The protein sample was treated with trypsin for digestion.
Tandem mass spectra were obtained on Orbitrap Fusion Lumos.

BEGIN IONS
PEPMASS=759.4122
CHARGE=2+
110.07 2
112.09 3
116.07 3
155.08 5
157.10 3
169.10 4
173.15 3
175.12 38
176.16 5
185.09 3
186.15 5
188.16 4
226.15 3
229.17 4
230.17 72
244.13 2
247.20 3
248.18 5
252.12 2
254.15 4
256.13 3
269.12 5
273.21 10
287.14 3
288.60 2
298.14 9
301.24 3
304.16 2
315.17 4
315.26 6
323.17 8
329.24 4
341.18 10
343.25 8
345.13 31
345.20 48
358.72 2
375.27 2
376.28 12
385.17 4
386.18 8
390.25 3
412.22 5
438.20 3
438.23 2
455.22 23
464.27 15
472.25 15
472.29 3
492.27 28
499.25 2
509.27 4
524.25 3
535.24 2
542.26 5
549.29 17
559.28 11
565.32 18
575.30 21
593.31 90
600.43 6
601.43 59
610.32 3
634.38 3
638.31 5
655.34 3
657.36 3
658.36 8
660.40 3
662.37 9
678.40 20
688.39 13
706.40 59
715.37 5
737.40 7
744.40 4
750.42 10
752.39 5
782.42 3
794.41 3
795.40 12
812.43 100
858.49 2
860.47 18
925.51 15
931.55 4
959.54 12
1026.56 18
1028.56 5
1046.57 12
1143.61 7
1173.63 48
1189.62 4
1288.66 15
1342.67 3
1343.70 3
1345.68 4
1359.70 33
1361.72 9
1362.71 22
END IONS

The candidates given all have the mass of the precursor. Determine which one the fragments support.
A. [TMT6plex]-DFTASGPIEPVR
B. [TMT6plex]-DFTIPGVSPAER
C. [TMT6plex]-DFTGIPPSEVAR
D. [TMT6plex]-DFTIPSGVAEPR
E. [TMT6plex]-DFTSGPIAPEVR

Option B, [TMT6plex]-DFTIPGVSPAER. Matched b and y ions: 8 for A, 18 for B, 10 for C, 13 for D and 8 for E.

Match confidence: secure
Ions assigned:
y1+: 175.12
y2+: 304.16
y4+: 472.25
y5+: 559.28
y6+: 658.36
y7+: 715.37
y8+: 812.43
y9+: 925.51
y10+: 1026.56
y11+: 1173.63
b1+: 345.20
b2+: 492.27
b3+: 593.31
b4+: 706.40
b6+: 860.47
b7+: 959.54
b8+: 1046.57
b11+: 1343.70
y2-NH3+: 287.14
y4-NH3+: 455.22
y5-NH3+: 542.26
y8-H2O+: 794.41
y8-NH3+: 795.40
b3-H2O+: 575.30
b4-H2O+: 688.39
b8-H2O+: 1028.56
a2+: 464.27
a3+: 565.32
a4+: 678.40
a7+: 931.55
internal PG: 155.08
internal GV: 157.10
internal PA: 169.10
internal SP: 185.09
internal GVS: 244.13
internal PGV: 254.15
internal SPA: 256.13
internal PAE: 298.14
internal PGVS: 341.18
internal SPAE: 385.17
internal PGVSP: 438.23
internal PGVSPA: 509.27
immonium R-NH3: 112.09
whole tag: 230.17